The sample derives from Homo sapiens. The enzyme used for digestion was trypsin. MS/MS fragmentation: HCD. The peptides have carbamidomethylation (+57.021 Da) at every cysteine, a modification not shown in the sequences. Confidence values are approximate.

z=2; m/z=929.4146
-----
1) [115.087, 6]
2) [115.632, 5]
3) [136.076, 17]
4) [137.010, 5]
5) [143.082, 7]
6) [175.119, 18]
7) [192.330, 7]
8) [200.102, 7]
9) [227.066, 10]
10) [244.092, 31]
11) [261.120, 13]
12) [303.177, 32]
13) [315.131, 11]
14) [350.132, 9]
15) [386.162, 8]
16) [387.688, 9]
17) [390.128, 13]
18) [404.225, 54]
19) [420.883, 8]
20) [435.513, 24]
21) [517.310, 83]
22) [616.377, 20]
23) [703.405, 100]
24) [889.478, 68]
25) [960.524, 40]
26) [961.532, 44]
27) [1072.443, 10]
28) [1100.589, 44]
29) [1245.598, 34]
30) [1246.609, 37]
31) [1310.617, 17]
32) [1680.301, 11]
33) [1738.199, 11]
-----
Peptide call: AAQ[+0.9840]DYCGMAWSVLTQR
Conf.: 95%
Competing matches: none
PTMs: deamidation on Q3
Elemental formula: C79H120N22O26S2
Error: -2.1 ppm
Intensity explained: 52%
From protein: Ectonucleoside triphosphate diphosphohydrolase 7 (ENTPD7, Q9NQZ7)
Protein positions: 443-458
Taxon: Homo sapiens
Observed mass: 1856.815 Da
Order taken from the database: Q3-M8, A9-W10
Fragment assignments: 115.09 = a2+ | 136.08 = Y immonium | 143.08 = b2+ | 175.12 = y1+ | 303.18 = y2+ | 404.23 = y3+ | 517.31 = y4+ | 616.38 = y5+ | 703.41 = y6+ | 960.52 = y8+ | 961.53 = y8+ iso1